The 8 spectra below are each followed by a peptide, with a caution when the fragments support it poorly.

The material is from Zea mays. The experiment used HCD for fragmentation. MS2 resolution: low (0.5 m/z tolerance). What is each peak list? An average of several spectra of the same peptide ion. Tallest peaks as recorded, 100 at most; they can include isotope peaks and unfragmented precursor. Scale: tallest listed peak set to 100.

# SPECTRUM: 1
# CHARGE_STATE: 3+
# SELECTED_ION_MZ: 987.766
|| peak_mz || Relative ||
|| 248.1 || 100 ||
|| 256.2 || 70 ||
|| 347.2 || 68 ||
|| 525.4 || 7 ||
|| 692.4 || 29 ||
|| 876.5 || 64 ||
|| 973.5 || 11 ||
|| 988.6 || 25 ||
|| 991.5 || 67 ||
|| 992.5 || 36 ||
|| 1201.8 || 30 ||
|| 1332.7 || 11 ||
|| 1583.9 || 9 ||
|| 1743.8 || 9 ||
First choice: SC(+57.02)VVDGNVASVMC(+57.02)SYNQVN(+0.98)GKPTC(+57.02)ADK, low
Fragment matches:
y8	876.5
y9	991.5
y12	1332.7
b2	248.1
b3	347.2
b16	1743.8
y9-H2O	973.5
y9 13C	992.5

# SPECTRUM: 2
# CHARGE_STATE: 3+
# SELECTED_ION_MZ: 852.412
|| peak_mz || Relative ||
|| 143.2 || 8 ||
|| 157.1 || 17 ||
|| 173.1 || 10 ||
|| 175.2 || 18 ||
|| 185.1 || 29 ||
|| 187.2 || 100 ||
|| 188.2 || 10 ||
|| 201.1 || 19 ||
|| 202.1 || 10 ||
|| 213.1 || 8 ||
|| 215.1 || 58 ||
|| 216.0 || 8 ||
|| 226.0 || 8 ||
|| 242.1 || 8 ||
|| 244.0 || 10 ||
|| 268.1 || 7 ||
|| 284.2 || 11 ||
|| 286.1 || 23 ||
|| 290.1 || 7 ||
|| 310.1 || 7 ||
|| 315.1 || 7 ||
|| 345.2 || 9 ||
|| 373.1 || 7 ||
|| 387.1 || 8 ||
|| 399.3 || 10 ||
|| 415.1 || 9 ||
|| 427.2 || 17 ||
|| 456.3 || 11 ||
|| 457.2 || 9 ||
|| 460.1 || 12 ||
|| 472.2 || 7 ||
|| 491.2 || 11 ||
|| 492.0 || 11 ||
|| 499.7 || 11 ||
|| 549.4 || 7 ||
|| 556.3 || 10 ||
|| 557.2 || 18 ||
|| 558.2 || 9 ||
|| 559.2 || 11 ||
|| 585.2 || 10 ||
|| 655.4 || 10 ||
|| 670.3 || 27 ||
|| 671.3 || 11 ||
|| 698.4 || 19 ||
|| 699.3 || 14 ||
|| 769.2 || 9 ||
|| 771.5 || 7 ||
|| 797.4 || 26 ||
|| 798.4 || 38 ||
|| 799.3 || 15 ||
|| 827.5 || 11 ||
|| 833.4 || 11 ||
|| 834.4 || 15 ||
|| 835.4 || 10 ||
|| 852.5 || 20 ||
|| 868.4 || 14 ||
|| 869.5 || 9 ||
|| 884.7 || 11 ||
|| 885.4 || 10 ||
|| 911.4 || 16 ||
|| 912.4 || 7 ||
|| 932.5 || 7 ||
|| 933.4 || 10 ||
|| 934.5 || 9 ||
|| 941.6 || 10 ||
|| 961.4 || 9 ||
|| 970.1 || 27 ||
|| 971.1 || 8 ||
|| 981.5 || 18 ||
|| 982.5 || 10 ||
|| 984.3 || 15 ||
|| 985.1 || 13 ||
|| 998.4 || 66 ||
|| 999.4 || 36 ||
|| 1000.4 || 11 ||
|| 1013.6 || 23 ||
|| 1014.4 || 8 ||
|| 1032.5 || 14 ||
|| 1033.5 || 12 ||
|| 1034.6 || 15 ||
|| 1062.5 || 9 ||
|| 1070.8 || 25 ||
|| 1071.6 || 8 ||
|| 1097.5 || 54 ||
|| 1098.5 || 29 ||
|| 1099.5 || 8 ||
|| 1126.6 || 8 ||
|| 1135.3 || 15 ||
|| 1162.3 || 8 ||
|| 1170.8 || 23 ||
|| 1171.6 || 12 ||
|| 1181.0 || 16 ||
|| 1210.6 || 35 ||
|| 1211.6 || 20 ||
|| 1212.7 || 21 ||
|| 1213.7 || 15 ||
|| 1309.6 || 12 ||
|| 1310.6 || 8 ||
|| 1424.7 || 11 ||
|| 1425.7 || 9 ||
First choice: TLAEN(+0.98)SGLDTQDVIVSLQNEHDR, high
Modified residues: deamidation on N5 | Calculated mass: 2554.2147 Da | Share of listed intensity explained: 50%
Fragment matches:
y1	175.2
y2	290.1
y3	427.2
y4	556.3
y5	670.3
y6	798.4
y7	911.4
y7^2	456.3
y8	998.4
y8^2	499.7
y9	1097.5
y9^2	549.4
y10	1210.6
y11	1309.6
y11^2	655.4
y12	1424.7
y14^2	827.5
y16^2	941.6
y17^2	970.1
y18^2	1013.6
b2	215.1
b3	286.1
b4	415.1
y16-H2O^2	932.5
y20-H2O^2	1126.6
b3-H2O	268.1
a2	187.2
b9-NH3 or y15^2	885.4
y5 13C	671.3
y6 13C	799.3
y7 13C	912.4
y8 13C	999.4
y9 13C	1098.5
y10 13C	1211.6
y11 13C	1310.6
y12 13C	1425.7

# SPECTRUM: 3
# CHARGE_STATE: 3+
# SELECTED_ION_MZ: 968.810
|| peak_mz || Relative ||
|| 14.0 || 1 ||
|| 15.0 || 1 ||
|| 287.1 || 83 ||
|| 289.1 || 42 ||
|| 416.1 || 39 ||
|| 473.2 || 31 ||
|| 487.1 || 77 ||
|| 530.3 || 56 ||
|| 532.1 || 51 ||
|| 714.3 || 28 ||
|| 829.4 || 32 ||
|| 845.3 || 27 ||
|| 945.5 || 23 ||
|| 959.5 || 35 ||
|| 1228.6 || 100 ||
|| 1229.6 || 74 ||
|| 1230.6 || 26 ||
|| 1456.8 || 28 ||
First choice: SGAAVSMPGMMDTVLNLGLN(+0.98)DEVAAGLAAK, very low / SGAAVSMPGMMDTVLN(+0.98)LGLNDEVAAGLAAK, very low
Positional isomers that this scan does not fully resolve.
Fragment matches, assuming the first:
y3	289.1
y6	530.3
y9	829.4
y13	1229.6
y15	1456.8
b4	287.1
b6	473.2
y13 13C	1230.6

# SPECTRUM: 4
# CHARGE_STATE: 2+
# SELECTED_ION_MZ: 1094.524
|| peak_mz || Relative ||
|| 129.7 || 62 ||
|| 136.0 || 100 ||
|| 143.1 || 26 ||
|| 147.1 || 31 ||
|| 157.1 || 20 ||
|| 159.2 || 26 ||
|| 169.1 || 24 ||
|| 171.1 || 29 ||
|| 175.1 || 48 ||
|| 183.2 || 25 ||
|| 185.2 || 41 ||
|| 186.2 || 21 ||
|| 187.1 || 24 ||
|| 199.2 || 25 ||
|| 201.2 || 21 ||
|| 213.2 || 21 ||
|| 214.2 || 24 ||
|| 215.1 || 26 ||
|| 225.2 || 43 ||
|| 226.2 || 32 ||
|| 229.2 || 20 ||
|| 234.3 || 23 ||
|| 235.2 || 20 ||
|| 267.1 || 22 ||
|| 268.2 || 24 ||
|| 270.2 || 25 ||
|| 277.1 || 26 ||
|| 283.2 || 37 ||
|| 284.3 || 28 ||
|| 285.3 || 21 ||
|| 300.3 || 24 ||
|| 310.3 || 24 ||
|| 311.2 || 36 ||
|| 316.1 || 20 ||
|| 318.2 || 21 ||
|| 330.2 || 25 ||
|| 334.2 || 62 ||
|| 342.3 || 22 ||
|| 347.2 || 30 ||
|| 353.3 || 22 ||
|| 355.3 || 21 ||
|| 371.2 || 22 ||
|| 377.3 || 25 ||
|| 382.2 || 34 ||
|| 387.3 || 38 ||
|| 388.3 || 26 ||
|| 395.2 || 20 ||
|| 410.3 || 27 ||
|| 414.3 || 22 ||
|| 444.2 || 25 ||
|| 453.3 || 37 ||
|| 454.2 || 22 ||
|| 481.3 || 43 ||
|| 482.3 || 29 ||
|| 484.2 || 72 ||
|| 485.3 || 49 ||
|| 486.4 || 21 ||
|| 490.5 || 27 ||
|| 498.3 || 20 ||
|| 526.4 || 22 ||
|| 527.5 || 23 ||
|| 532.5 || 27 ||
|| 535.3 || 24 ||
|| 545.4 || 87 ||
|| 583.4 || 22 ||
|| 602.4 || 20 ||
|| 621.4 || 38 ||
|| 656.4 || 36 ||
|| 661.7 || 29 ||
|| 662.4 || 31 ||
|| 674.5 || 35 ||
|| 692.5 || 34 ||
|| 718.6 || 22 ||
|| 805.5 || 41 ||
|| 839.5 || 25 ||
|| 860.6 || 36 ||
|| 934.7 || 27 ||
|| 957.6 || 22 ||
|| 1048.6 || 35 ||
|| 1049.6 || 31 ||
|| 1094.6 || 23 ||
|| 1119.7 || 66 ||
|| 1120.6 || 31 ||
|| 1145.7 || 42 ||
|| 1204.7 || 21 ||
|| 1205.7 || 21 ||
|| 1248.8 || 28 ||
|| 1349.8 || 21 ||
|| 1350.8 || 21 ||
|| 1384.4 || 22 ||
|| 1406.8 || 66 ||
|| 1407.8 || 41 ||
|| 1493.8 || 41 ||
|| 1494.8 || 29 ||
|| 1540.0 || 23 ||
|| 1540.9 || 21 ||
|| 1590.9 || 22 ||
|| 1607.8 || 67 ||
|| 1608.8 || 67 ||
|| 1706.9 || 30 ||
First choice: VAYFVN(+0.98)SGTEANELAMLMAR, very high
Modified residues: deamidation on N6 | Calculated mass: 2187.0340 Da | Share of listed intensity explained: 33%
Fragment matches:
y1	175.1
y3	377.3
y4	490.5
y5	621.4
y6	692.5
y7	805.5
y9	1048.6
y10	1119.7
y11	1248.8
y12	1349.8
y13	1406.8
y14	1493.8
y15	1608.8
b2	171.1
b3	334.2
b4	481.3
b8	839.5
y1-H2O	157.1
y2-NH3	229.2
b3-H2O	316.1
a2	143.1
a4	453.3
Imm-Y	136.0
y10 13C	1120.6
y12 13C	1350.8
y13 13C	1407.8
y14 13C	1494.8

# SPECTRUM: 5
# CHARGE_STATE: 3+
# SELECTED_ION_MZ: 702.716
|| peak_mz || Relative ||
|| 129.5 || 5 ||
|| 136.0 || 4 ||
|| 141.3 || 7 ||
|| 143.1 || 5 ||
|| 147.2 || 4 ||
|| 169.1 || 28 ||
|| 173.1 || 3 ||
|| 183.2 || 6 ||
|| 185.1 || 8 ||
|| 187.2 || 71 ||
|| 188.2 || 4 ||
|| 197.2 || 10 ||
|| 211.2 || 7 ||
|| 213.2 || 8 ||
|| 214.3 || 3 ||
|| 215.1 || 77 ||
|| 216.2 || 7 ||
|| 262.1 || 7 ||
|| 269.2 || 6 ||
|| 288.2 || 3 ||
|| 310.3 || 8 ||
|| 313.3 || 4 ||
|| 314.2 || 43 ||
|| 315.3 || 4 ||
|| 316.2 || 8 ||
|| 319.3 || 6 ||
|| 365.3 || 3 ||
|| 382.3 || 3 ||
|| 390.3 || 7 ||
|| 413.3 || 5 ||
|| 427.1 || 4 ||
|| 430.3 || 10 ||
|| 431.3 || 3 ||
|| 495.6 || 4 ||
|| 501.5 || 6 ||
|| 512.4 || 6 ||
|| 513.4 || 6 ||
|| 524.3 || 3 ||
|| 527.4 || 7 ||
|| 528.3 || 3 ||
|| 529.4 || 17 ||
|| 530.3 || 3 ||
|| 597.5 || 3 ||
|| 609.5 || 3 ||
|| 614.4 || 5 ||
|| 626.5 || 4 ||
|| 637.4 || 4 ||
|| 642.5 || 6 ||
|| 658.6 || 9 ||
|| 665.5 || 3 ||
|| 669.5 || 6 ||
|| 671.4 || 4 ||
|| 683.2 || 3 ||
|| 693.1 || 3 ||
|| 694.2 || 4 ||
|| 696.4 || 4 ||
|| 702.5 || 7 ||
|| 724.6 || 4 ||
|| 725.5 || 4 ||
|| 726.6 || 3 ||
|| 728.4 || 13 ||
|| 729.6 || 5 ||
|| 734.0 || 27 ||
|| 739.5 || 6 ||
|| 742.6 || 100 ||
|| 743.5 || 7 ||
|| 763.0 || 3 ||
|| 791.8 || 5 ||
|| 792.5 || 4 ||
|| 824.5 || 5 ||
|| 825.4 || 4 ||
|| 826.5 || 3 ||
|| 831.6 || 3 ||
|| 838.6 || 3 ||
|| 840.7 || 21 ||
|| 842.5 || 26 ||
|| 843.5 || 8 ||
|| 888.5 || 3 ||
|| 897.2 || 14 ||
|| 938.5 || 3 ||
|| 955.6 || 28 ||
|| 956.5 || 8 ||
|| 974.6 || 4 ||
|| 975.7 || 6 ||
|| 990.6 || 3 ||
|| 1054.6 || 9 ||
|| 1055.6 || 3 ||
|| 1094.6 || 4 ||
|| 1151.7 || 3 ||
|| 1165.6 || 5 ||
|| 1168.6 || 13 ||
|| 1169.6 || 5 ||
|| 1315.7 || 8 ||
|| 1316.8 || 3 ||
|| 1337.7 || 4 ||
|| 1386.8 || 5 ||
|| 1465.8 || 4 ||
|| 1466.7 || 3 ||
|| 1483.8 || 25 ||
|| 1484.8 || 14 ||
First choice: TLVLPVPAFNVINGGSHAGN(+0.98)K, very high
Modified residues: deamidation on N20 | Calculated mass: 2105.1269 Da | Share of listed intensity explained: 60%
Fragment matches:
y1	147.2
y2	262.1
y3	319.3
y4	390.3
y6	614.4
y7	671.4
y8	728.4
y9	842.5
y10	955.6
y11	1054.6
y12	1168.6
y13	1315.7
y13^2	658.6
y14	1386.8
y15	1483.8
y15^2	742.6
y17^2	840.7
y18^2	897.2
b2	215.1
b3	314.2
b5	524.3
y15-H2O	1465.8
b2-H2O	197.2
a2	187.2
y8 13C	729.6
y9 13C	843.5
y10 13C	956.5
y11 13C	1055.6
y12 13C	1169.6
y13 13C	1316.8
y15 13C	1484.8

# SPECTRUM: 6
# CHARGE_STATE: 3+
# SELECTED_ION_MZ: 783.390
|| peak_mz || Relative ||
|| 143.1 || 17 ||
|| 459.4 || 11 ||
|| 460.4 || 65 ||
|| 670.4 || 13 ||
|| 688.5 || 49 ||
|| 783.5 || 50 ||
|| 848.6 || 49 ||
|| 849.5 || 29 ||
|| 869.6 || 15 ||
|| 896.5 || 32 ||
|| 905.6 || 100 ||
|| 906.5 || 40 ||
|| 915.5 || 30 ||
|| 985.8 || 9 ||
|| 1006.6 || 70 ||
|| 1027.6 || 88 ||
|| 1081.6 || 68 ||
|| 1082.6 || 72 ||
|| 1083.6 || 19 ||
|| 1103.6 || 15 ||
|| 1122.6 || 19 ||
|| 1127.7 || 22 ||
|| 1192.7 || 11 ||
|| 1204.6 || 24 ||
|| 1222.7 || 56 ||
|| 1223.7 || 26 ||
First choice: SAQFEHTLLVTDTGC(+57.02)EVLTAR, high
Modified residues: carbamidomethylation on C15 | Calculated mass: 2347.1478 Da | Share of listed intensity explained: 66%
Fragment matches:
y4	460.4
y6	688.5
y7	848.6
y8	905.6
y9	1006.6
y11	1222.7
b9	1027.6
y6-H2O	670.4
y10-H2O	1103.6
y11-H2O	1204.6
b8-H2O	896.5
y7 13C	849.5
y8 13C	906.5
y11 13C	1223.7

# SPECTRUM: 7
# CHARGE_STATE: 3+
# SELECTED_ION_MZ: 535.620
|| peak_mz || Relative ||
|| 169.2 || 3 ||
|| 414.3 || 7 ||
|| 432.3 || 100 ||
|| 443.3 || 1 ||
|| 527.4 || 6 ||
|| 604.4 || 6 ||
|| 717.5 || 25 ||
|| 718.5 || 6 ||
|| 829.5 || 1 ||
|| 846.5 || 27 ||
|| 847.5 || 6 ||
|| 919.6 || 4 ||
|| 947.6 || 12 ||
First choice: RFGLEGGETLIPGMK, high
Modified residues: none | Calculated mass: 1603.8392 Da | Share of listed intensity explained: 95%
Fragment matches:
y4	432.3
b7	717.5
b8	846.5
b9	947.6
y4-H2O	414.3
y5-H2O	527.4
b8-NH3	829.5
a9	919.6
b7 13C	718.5
b8 13C	847.5

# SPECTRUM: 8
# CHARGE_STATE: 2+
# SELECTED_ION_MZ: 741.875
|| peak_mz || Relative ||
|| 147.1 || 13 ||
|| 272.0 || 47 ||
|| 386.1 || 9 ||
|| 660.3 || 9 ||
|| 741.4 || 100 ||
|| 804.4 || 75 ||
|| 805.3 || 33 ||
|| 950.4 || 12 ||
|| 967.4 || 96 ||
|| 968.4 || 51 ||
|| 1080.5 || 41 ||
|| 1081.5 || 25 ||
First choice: SDSLLYGSVDNGKK, high
Modified residues: none | Calculated mass: 1481.7362 Da | Share of listed intensity explained: 80%
Fragment matches:
y1	147.1
y6	660.3
y8	804.4
y9	967.4
y10	1080.5
y9-NH3	950.4
b3-H2O	272.0
b4-NH3	386.1
y8 13C	805.3
y9 13C	968.4
y10 13C	1081.5